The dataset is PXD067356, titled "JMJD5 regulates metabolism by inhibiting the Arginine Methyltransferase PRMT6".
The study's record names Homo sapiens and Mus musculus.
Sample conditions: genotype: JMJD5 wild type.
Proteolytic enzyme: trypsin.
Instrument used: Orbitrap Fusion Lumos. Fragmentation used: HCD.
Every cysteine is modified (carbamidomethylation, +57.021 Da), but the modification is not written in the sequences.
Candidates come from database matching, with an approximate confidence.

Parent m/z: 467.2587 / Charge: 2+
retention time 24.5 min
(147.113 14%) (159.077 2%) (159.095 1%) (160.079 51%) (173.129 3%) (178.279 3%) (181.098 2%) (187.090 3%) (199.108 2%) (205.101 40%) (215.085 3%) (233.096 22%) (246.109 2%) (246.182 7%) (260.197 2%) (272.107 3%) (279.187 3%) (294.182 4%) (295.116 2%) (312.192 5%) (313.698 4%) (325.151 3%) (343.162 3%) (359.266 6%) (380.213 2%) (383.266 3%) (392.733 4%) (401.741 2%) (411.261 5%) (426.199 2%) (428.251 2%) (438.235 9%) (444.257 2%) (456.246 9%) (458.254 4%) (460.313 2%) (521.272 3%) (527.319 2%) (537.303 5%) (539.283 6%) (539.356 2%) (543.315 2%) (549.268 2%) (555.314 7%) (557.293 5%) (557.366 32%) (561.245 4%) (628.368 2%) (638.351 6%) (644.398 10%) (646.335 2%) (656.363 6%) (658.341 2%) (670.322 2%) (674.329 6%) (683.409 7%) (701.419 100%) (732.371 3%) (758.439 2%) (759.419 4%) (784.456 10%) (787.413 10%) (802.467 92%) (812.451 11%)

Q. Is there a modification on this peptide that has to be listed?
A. No modifications to list.

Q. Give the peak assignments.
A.
mz,ion
147.11,y1
246.18,y2
359.27,y3
460.31,y4
557.37,y5
279.19,y5++
644.40,y6
701.42,y7
802.47,y8
401.74,y8++
233.10,b2
539.36,y5-H2O
313.70,y6-H2O++
683.41,y7-H2O
784.46,y8-H2O
392.73,y8-H2O++
215.09,b2-H2O
272.11,b3-H2O
670.32,b7-H2O
205.10,a2
458.25,precursor-H2O++
159.08,int(TG)
181.10,int(PT-H2O)
199.11,int(PT)
246.11,int(TGS)
294.18,int(PTL-H2O)
312.19,int(PTL)
343.16,int(TGSP)
411.26,int(PTLV)

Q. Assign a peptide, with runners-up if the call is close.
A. MTGSPTLVK
Conf.: confident

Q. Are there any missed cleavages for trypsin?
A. Zero missed sites.

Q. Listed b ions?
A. b2.

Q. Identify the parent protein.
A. Forkhead box protein P4 (FOXP4, Q8IVH2, Homo sapiens), residues 551 to 559; the same sequence is also encoded elsewhere (other genes: 1).